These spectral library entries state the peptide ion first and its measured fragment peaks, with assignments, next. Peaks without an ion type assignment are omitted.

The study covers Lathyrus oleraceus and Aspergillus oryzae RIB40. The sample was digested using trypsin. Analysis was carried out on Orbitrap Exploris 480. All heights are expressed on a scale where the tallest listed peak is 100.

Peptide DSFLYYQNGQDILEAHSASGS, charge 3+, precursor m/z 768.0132
120.081 100 Imm-F
136.076 37 Imm-Y
145.061 26 y2-H2O
163.071 19 y2
203.066 12 b2
232.092 12 y3-H2O
250.103 10 y3
332.124 75 b3-H2O
350.134 64 b3
463.218 41 b4
545.232 20 y6
616.269 24 y7
626.279 20 b5
745.313 38 y8
840.385 12 y9-H2O
858.395 61 y9
971.479 12 y10
1086.505 25 y11
1385.634 11 y14
Probability: 0.99

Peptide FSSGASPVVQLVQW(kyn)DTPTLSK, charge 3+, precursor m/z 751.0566
120.081 100 Imm-F
129.102 26 y1-H2O
169.135 12 internal PV-CO
197.129 16 internal PV
207.113 58 a2
228.135 52 internal VQ
234.146 30 y2
235.109 30 b2
284.159 14 internal SPV
424.258 29 internal PVVQ
531.272 14 y9-H2O++
545.328 94 y5
646.378 39 y6
715.345 20 b8-H2O
733.356 52 b8
761.410 49 y7
814.414 14 b9-H2O
832.426 36 b9
951.473 68 y8
960.483 58 b10
1061.519 20 y9-H2O
1073.564 30 b11
1079.533 92 y9
1178.604 50 y10
1419.764 19 y12
Probability: 0.90